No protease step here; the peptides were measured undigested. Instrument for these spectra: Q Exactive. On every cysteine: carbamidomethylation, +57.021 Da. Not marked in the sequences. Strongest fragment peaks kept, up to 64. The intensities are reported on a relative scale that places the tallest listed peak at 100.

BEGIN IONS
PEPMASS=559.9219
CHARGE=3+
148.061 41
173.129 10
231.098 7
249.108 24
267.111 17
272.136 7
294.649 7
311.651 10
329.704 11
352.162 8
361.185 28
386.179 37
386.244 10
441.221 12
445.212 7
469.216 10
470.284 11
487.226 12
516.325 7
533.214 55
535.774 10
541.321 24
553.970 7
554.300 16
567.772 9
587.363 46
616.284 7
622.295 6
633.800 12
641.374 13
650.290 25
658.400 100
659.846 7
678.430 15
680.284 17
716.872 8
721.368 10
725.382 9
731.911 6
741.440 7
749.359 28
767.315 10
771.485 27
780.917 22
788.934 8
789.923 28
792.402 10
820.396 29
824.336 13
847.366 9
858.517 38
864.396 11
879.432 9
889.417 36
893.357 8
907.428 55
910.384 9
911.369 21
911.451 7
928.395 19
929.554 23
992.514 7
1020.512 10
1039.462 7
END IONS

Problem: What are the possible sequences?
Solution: RDNM[Oxidation]FSGSKINYTE (secure)

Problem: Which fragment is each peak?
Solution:
148.061  y1
231.098  y2-H2O
249.108  y2
267.111  b4 2+
272.136  b2
386.179  b3
469.216  b4-CH4SO
533.214  b4
567.772  b10-H2O 2+
616.284  b5-CH4SO
633.800  b11 2+
680.284  b5
767.315  b6
824.336  b7
847.366  b8-CH4SO
893.357  b8-H2O
911.369  b8
911.451  y8
1039.462  b9

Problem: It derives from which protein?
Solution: Glucose-6-phosphate isomerase (Gpi, P06745, Mus musculus), residues 81 to 94 (not unique: other genes encoding it, 1).

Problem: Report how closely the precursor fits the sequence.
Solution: Theory gives m/z 559.9228; the error is then -1.5 ppm.

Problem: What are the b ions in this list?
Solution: b2, b3, b4, b5, b6, b7, b8, b9 and b11.